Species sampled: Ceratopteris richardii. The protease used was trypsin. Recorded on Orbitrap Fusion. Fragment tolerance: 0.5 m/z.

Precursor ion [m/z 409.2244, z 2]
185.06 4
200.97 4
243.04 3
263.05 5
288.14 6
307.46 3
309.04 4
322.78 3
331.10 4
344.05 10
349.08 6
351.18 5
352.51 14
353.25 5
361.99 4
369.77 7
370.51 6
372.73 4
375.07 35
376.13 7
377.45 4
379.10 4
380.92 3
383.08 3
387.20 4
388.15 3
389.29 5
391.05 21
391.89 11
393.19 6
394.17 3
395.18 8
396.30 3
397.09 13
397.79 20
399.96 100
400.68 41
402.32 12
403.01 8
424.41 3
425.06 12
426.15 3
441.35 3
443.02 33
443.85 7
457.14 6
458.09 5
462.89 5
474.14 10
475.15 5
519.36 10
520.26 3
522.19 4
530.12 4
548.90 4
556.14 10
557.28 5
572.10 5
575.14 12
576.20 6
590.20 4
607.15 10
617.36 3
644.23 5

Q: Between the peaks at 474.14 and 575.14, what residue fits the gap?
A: The gap is 101.00, which matches threonine (T), residue mass 101.05.

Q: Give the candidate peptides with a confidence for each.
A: (ac)-AETVSLR (0.98)

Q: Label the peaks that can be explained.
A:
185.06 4 ?
200.97 4 ?
243.04 3 b2
263.05 5 ?
288.14 6 ?
307.46 3 ?
309.04 4 ?
322.78 3 ?
331.10 4 ?
344.05 10 b3
349.08 6 ?
351.18 5 ?
352.51 14 y6^2+
353.25 5 ?
361.99 4 ?
369.77 7 ?
370.51 6 ?
372.73 4 ?
375.07 35 y3
376.13 7 y3 13C
377.45 4 ?
379.10 4 ?
380.92 3 ?
383.08 3 ?
387.20 4 ?
388.15 3 ?
389.29 5 ?
391.05 21 ?
391.89 11 ?
393.19 6 ?
394.17 3 ?
395.18 8 ?
396.30 3 ?
397.09 13 ?
397.79 20 ?
399.96 100 precursor-H2O^2+
400.68 41 ?
402.32 12 ?
403.01 8 ?
424.41 3 ?
425.06 12 b4-H2O
426.15 3 b4-H2O 13C
441.35 3 ?
443.02 33 b4
443.85 7 b4 13C
457.14 6 y4-NH3
458.09 5 ?
462.89 5 ?
474.14 10 y4
475.15 5 ?
519.36 10 ?
520.26 3 ?
522.19 4 ?
530.12 4 b5
548.90 4 ?
556.14 10 ?
557.28 5 ?
572.10 5 ?
575.14 12 y5
576.20 6 ?
590.20 4 ?
607.15 10 ?
617.36 3 ?
644.23 5 ?

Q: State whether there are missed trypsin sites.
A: None present.

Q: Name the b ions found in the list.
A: b2, b3, b4 and b5.

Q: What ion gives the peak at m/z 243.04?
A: The signal at m/z 243.04 corresponds to b2, namely the first 2 residues (AE), charge 1+.